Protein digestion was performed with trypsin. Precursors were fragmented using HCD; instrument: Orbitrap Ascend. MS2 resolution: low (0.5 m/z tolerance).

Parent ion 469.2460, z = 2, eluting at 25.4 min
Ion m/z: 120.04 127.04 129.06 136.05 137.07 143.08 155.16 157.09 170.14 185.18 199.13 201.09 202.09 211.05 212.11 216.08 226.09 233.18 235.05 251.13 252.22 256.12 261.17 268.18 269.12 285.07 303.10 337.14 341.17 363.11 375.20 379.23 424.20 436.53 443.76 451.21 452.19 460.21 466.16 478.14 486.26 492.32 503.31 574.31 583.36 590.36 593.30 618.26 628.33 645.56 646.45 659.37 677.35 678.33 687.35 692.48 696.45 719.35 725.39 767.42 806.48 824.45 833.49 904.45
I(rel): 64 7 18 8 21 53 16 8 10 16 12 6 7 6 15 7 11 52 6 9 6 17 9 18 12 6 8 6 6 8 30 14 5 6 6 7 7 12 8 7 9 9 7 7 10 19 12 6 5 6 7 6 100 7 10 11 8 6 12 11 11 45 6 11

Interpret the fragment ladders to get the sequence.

The precursor at m/z 469.2460, charge 2+, has a neutral mass of 936.477 Da.

Here is the y series, read from the C-terminus and starting from water plus a proton (19.018):
y ion 155.16: +136.14 = an unassigned stretch
y ion 212.11: +56.95 = G
y ion 375.20: +163.09 = Y
y ion 503.31: +128.11 = K/Q
y ion 590.36: +87.05 = S
y ion 677.35: +86.99 = S
y ion 824.45: +147.10 = F
Subtracting the last y ion from MH+: 113.03 = L/I

That gives LFSS(K/Q)YG[136.14 Da]; these steps do not settle the rest. L is written for L/I.

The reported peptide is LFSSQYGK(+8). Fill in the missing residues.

136.14: K(+8), 136.109 by calculation
Its calculated mass is 936.480 Da, and the precursor gives 936.477.

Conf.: confident
Assigned peaks: imm F = 120.04, imm Y = 136.05, y1-H2O = 137.07, y1 = 155.16, y2 = 212.11, a2 = 233.18, b2 = 261.17, y3 = 375.20, parent-H2O^2+ = 460.21, y4-NH3 = 486.26, y4 = 503.31, y5 = 590.36, y6-H2O = 659.37, y6 = 677.35, y6 13C = 678.33, y7 = 824.45